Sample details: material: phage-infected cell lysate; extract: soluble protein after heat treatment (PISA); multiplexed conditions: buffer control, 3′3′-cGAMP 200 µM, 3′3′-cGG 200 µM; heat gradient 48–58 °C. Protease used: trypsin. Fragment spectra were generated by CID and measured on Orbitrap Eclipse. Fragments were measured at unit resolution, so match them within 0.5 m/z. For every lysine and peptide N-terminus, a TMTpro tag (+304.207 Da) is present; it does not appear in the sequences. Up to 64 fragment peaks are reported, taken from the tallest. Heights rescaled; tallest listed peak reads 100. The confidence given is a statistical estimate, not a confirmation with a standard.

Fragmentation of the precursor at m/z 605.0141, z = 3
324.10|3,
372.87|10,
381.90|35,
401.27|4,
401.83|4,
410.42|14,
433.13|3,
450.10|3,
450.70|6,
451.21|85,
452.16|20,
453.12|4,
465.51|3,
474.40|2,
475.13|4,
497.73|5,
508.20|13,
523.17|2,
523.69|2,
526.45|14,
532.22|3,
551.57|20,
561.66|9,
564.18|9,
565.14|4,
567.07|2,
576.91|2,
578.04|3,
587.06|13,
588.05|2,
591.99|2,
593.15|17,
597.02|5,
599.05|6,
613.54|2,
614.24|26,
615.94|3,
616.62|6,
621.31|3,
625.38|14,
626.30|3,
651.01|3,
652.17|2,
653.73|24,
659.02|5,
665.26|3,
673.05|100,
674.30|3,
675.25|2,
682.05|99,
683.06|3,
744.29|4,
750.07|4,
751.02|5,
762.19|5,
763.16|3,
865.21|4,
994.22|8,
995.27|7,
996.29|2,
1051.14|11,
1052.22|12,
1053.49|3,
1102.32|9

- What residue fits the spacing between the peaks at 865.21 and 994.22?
  A residue mass of 129.04, that of glutamate (E), matches the observed gap of 129.01.

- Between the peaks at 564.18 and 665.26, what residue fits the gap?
  Spacing 101.08 -> threonine (T), residue mass 101.05.

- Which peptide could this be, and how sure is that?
  * QAFVDEGPTLK [almost certain, 99%]

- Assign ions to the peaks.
  381.90	y4^2
410.42	y5^2
451.21	y1
452.16	y1 13C
497.73	b6^2
526.45	b7^2
532.22	y7^2
564.18	y2
565.14	y2 13C
625.38	b9^2
665.26	y3
673.05	b10-H2O^2
682.05	b10^2
744.29	y4-H2O
762.19	y4
763.16	y4 13C
865.21	b5
994.22	b6
995.27	b6 13C
1051.14	b7

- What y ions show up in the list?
  y1, y2, y3, y4, y5 and y7.

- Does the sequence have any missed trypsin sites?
  No, none.

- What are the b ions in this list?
  b5, b6, b7, b9 and b10.